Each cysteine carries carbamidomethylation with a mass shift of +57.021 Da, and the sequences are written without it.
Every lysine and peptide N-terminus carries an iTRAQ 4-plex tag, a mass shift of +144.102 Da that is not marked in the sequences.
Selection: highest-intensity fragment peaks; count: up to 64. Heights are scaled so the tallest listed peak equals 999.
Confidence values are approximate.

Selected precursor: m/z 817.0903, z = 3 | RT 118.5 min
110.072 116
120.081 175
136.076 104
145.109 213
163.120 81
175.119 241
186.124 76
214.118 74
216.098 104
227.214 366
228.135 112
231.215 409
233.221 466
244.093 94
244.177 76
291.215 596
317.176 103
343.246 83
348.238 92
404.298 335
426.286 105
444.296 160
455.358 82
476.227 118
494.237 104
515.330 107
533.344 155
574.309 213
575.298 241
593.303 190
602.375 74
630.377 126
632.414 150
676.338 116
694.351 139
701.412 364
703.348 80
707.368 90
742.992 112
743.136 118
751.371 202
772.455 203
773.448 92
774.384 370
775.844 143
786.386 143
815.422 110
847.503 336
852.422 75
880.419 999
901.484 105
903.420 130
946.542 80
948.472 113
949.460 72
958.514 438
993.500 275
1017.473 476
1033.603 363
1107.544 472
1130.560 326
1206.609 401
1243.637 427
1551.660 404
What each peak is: 120.08 F immonium | 145.11 cleaved tag | 175.12 y1 | 186.12 NV-CO internal | 214.12 NV internal | 216.10 NE-CO internal | 228.14 LN internal | 244.09 NE internal | 476.23 b3-H2O | 494.24 b3 | 574.31 y4 | 575.30 b4-H2O | 593.30 b4 | 676.34 b5-H2O | 694.35 b5 | 703.35 y5 | 751.37 b6 | 774.38 y6 | 852.42 a7 | 880.42 b7 | 903.42 y7 | 993.50 b8 | 1017.47 y8 | 1107.54 b9 | 1130.56 y9 | 1206.61 b10 | 1243.64 y10
Sequences that fit:
- FDSVTGELNVLINEAEWNVR 0.99
Mods: only the fixed ones
Molecular formula: C106[13C]3H169N28[15N]O35
Calculated mass: 2448.2407 Da
Precursor error: +3.4 ppm
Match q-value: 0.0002
Probable second peptide in the scan: VVTWAAEGLENVSVSQVELK, charge 3, m/z 816.11; its peaks: 291.22 y1 | 343.25 b2 | 404.30 y2 | 533.34 y3 | 701.41 b5 | 847.50 y6 | 901.48 b7 | 958.51 b8 | 1033.60 y8

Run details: The biological material was derived from Neisseria gonorrhoeae. Sample conditions: material: cells; medium: GC agar; time: 20 h growth; extract: whole-cell lysate, tryptic peptides; itraq channels: reference strain ATCC 49226 (114) and three cephalosporin-resistant clinical isolates (115, 116, 117). Proteins were cut into peptides with trypsin. Source instrument: Q Exactive.